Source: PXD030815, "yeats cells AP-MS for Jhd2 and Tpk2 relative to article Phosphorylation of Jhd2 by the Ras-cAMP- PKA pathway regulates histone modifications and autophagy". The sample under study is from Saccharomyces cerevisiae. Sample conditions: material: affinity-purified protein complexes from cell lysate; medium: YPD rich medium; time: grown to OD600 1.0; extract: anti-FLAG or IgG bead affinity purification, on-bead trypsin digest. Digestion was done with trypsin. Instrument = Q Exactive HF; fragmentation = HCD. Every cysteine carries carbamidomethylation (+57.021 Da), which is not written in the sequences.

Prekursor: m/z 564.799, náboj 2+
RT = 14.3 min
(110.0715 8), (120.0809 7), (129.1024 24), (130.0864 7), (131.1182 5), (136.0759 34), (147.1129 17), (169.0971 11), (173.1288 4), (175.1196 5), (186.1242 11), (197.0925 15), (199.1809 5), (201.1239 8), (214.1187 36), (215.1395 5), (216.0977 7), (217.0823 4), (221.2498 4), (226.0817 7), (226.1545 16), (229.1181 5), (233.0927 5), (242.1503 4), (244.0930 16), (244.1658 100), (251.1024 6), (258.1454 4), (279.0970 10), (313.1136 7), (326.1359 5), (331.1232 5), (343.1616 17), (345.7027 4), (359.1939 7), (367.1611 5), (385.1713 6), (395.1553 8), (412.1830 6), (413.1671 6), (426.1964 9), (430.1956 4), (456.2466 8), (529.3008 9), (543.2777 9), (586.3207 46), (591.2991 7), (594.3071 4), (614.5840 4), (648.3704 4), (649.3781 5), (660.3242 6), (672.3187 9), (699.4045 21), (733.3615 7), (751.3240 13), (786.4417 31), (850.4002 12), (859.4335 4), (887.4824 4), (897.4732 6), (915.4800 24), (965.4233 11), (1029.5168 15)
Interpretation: VNESLGGLDPK
ID confidence: 0.99
Modifications: none
Chemical formula: C48H81N13O18
Monoisotopic mass: 1127.5823 Da
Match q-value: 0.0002
From protein: Fumarate hydratase, mitochondrial (FUM1, P08417)
Species: Saccharomyces cerevisiae
Peptide ends: one end was not made by the enzyme
Assigned peaks: 244.17 is y_2 | 586.32 is y_6 | 214.12 is b_2 | 786.44 is y_8 | 915.48 is y_9 | 129.10 is y_1-H2O | 699.40 is y_7 | 343.16 is b_3 | 147.11 is y_1 | 244.09 is internal NE | 226.15 is y_2-H2O | 197.09 is b_2-NH3 | 1029.52 is y_10 | 186.12 is a_2 | 529.30 is y_5 | 543.28 is b_5 | 201.12 is internal SL | 130.09 is y_1-NH3 | 313.11 is internal NES-H2O | 226.08 is internal NE-H2O | 216.10 is internal NE-CO | 359.19 is y_3 | 413.17 is b_4-NH3 | 897.47 is y_9-H2O | 412.18 is b_4-H2O | 331.12 is internal NES | 229.12 is internal LD | 326.14 is b_3-NH3 | 258.15 is internal SLG | 173.13 is internal SL-CO | 217.08 is internal ES | 430.20 is b_4